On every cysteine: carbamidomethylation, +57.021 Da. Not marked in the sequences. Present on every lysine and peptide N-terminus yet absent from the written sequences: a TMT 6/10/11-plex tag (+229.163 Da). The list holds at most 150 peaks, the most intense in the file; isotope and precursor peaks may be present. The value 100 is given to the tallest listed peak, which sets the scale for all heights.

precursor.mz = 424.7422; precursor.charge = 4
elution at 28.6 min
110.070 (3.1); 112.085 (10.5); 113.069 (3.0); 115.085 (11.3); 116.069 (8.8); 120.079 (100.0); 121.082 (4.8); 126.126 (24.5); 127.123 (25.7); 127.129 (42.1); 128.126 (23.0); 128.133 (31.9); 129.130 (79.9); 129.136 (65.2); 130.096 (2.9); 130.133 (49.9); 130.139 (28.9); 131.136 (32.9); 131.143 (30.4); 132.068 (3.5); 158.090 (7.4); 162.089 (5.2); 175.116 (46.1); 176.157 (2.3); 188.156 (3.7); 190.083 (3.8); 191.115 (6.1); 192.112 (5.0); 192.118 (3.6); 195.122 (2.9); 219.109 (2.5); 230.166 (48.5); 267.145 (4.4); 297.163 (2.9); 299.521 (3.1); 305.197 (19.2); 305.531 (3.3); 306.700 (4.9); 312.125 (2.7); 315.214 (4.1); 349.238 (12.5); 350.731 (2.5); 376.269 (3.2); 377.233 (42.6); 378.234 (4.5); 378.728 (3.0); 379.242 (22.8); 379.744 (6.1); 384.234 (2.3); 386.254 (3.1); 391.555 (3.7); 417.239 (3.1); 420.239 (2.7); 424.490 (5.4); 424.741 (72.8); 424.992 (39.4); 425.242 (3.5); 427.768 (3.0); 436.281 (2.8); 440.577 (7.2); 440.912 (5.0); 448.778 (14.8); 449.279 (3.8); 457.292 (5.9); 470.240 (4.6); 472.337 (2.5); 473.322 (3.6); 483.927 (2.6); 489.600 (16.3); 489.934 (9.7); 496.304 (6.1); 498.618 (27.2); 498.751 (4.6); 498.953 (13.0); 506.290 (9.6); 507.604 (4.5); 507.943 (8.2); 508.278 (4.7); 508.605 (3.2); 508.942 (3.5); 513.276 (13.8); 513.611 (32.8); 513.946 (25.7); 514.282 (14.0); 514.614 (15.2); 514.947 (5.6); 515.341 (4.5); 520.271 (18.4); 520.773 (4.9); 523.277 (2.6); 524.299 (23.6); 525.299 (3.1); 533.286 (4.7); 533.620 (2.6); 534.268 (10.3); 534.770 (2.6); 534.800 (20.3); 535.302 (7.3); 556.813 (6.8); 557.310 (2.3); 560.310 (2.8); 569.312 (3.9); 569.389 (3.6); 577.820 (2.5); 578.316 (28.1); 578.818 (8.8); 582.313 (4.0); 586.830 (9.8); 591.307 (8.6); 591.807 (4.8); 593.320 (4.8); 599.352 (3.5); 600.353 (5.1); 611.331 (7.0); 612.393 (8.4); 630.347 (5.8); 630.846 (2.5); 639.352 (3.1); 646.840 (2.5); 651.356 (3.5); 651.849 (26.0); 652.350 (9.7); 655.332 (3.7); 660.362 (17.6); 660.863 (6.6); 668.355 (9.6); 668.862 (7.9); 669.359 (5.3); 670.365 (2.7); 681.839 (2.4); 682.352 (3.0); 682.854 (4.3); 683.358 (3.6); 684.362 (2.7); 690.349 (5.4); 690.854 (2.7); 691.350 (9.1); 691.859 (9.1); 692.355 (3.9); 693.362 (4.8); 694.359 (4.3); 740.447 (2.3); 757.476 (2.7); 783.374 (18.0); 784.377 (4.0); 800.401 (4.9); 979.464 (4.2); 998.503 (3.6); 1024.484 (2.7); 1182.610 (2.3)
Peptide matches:
* FFSGDRGAPKR, firm
PTMs: only the fixed ones
Elemental formula: C71[13C]8H124N20[15N]2O19
Monoisotopic mass: 1694.9622 Da
Matched intensity: 71%
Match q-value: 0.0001
Protein's organism: Mus musculus
Neutral mass: 1694.940 Da
Explained peaks:
120.079 → immonium F
129.130 → tag reporter
424.741 → prec^4
129.136 → tag reporter
130.133 → tag reporter
230.166 → whole tag
175.116 → y1
377.233 → b1
127.129 → tag reporter
424.992 → prec^4 isotope
131.136 → tag reporter
128.133 → tag reporter
131.143 → tag reporter
130.139 → tag reporter
578.316 → y9-17^2
651.849 → y10-17^2
127.123 → tag reporter
126.126 → tag reporter
524.299 → b2
128.126 → tag reporter
379.242 → y5^2
534.800 → y8-17^2
305.197 → y6^3
783.374 → b5
660.362 → y10^2
448.778 → y6-17^2
349.238 → a1
112.085 → immonium R-17
534.268 → b8^2
586.830 → y9^2
652.350 → y10-17^2 isotope
506.290 → b2-18
668.355 → b4
578.818 → y9-17^2 isotope
612.393 → y3-17
158.090 → y1-17
535.302 → y8-17^2 isotope
440.577 → y10^3
611.331 → b3
660.863 → y10^2 isotope
379.744 → y5^2 isotope
496.304 → a2
457.292 → y6^2
669.359 → b4 isotope
440.912 → y10^3 isotope
306.700 → y3-17^2
121.082 → immonium F isotope
593.320 → b3-18
470.240 → b6^2
498.751 → b7^2
378.234 → b1 isotope
515.341 → y2-17
979.464 → b7-17
315.214 → y3^2
784.377 → b5 isotope
449.279 → y6-17^2 isotope
391.555 → y9^3
425.242 → prec^4 2nd isotope
651.356 → y10-18^2
305.531 → y6^3 isotope
525.299 → b2 isotope
670.365 → b4 2nd isotope
420.239 → prec-18^4
757.476 → y5
534.770 → b8^2 isotope
350.731 → y4^2
577.820 → y9-18^2
740.447 → y5-17

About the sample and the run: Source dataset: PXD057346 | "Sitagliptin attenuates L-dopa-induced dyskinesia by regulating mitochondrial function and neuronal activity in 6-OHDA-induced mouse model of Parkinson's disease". Sample from Mus musculus. Conditions of this sample: run type: fraction series; material: striatum; mixed conditions: vehicle + L-dopa and sitagliptin + L-dopa; fraction: fraction 01. For digestion, trypsin was used. Note that the data were acquired on Orbitrap Exploris 240 with HCD fragmentation.